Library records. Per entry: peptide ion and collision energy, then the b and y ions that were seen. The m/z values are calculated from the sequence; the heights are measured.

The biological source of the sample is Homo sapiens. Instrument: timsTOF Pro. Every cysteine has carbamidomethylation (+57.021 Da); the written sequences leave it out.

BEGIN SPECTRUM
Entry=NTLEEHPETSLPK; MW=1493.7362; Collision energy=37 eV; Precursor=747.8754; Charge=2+
No.	mass	INTENSITY	annotation
1	244.166	67.9	y2
2	329.182	24.1	b3
3	357.250	56.2	y3
4	444.282	39.3	y4
5	458.225	52.7	b4
6	545.329	37.5	y5
7	587.267	10.7	b5
8	674.372	28.6	y6
9	724.326	88.4	b6
10	771.425	100.0	y7
11	821.379	35.7	b7
12	908.484	75.0	y8
13	950.421	11.6	b8
14	1037.526	24.1	y9
15	1138.501	39.3	b10
16	1166.569	28.6	y10
17	1251.585	65.2	b11
18	1279.653	19.6	y11
END SPECTRUM

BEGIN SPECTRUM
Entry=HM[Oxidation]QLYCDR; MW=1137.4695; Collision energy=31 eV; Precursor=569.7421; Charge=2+
No.	mass	INTENSITY	annotation
1	285.102	31.4	b2
2	413.160	21.1	b3
3	450.177	23.0	y3
4	526.244	13.6	b4
5	613.240	100.0	y4
6	689.308	9.9	b5
7	726.324	33.8	y5
8	849.338	13.1	b6
9	854.383	96.7	y6
10	1001.418	31.0	y7
END SPECTRUM

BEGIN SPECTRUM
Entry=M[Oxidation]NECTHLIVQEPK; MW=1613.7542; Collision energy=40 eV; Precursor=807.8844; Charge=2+
No.	mass	INTENSITY	annotation
1	244.166	100.0	y2
2	262.086	30.5	b2
3	373.208	43.9	y3
4	391.128	19.5	b3
5	501.267	35.4	y4
6	551.159	33.5	b4
7	600.335	49.4	y5
8	652.207	17.7	b5
9	713.419	52.4	y6
10	789.265	65.2	b6
11	826.503	34.2	y7
12	902.349	28.1	b7
13	963.562	15.9	y8
14	1015.434	29.3	b8
15	1064.610	48.2	y9
16	1114.502	20.1	b9
17	1224.641	22.6	y10
18	1242.561	42.7	b10
19	1353.683	19.5	y11
20	1371.603	14.6	b11
END SPECTRUM

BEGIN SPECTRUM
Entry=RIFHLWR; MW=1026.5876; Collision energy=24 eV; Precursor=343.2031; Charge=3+
No.	mass	INTENSITY	annotation
1	270.192	86.2	b2
2	306.174	100.0	y4++
3	361.198	13.8	y2
4	417.261	83.9	b3
5	474.282	46.0	y3
6	554.320	71.2	b4
7	611.341	100.0	y4
8	758.410	78.2	y5
END SPECTRUM

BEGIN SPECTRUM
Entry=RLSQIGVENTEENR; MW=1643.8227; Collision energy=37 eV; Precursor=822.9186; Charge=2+
No.	mass	INTENSITY	annotation
1	289.162	77.5	y2
2	418.204	100.0	y3
3	485.283	68.8	b4
4	655.389	73.7	b6
5	754.457	73.7	b7
6	762.338	66.3	y6
7	883.500	63.8	b8
8	891.380	13.7	y7
9	990.449	86.2	y8
10	997.543	61.2	b9
11	1047.470	38.7	y9
12	1098.590	76.3	b10
13	1160.554	57.5	y10
14	1356.675	65.0	b12
15	1470.718	52.5	b13
END SPECTRUM